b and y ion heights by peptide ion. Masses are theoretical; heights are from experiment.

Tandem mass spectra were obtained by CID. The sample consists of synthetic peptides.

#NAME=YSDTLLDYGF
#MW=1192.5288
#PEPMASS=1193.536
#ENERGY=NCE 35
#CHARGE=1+
366.130; 2 [b3]
386.171; 3 [y3]
467.177; 3 [b4]
501.198; 1 [y4]
580.261; 14 [b5]
614.282; 14 [y5]
693.345; 23 [b6]
727.366; 8 [y6]
808.372; 48 [b7]
828.414; 5 [y7]
943.441; 7 [y8]
971.436; 100 [b8]
1028.457; 48 [b9]
1030.473; 3 [y9]
//

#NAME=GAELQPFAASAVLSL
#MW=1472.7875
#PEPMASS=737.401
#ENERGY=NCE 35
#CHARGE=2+
219.134; 2 [y2]
258.108; 4 [b3]
332.218; 4 [y3]
371.193; 14 [b4]
431.286; 2 [y4]
499.251; 41 [b5]
502.324; 4 [y5]
589.356; 10 [y6]
596.304; 2 [b6]
660.393; 28 [y7]
731.430; 1 [y8]
743.372; 1 [b7]
814.409; 29 [b8]
878.498; 2 [y9]
885.446; 14 [b9]
972.479; 6 [b10]
975.551; 100 [y10]
1043.516; 4 [b11]
1103.609; 8 [y11]
1142.584; 10 [b12]
1255.668; 13 [b13]
//

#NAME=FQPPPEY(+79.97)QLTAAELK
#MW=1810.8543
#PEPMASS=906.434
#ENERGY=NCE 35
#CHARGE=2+
768.871; 100 [y13²⁺]
873.504; 2 [y8]
1439.682; 1 [y12]
1536.734; 2 [y13]
//

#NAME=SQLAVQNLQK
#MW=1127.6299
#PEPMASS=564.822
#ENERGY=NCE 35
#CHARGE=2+
216.098; 51 [b2]
275.171; 10 [y2]
315.682; 2 [y5²⁺]
329.182; 41 [b3]
365.216; 2 [y6²⁺]
388.255; 7 [y3]
400.219; 33 [b4]
457.277; 13 [y8²⁺]
499.287; 42 [b5]
502.298; 32 [y4]
521.306; 4 [y9²⁺]
627.346; 17 [b6]
630.357; 69 [y5]
729.425; 67 [y6]
741.389; 6 [b7]
800.462; 95 [y7]
854.473; 16 [b8]
913.547; 100 [y8]
982.532; 32 [b9]
//